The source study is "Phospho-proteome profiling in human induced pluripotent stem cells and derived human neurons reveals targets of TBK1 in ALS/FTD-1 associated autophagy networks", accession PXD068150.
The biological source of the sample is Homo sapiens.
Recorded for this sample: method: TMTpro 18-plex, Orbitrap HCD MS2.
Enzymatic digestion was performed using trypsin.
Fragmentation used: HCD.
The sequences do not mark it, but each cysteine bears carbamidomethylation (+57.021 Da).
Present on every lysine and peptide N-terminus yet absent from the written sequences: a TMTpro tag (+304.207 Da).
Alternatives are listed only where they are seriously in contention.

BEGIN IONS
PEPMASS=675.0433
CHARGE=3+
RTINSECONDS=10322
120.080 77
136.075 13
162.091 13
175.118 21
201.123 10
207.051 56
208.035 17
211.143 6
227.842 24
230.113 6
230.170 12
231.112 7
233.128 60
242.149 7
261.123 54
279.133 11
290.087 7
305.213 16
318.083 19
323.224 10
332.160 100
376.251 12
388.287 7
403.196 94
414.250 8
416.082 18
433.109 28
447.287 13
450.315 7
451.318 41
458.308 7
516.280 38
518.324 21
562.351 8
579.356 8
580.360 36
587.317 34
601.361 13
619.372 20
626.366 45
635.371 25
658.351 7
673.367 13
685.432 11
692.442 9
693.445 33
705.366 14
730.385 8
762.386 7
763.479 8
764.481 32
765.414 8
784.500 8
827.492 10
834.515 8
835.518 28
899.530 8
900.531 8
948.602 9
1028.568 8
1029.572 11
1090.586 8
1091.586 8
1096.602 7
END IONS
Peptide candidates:
1. AAATFTQEDVNLGLIR	99%
Modifications: only the fixed ones | Precursor mass error: +0.5 ppm | Explained intensity: 19% | Bond coverage: 10 of 15 | Source protein: Extracellular matrix organizing protein FRAS1 (FRAS1, Q86XX4) | Taxon: Homo sapiens | Residues whose order the peaks leave open: F5-Q7, N11-L12, G13-I15
Identified fragments:
m/z 120.080: Imm-F
m/z 175.118: y1
m/z 305.213: cleaved tag
m/z 376.251: b1
m/z 447.287: b2
m/z 458.308: y4
m/z 518.324: b3
m/z 601.361: b4-H2O
m/z 619.372: b4
m/z 685.432: y6
m/z 784.500: y7
m/z 899.530: y8
m/z 900.531: y8+i
m/z 1028.568: y9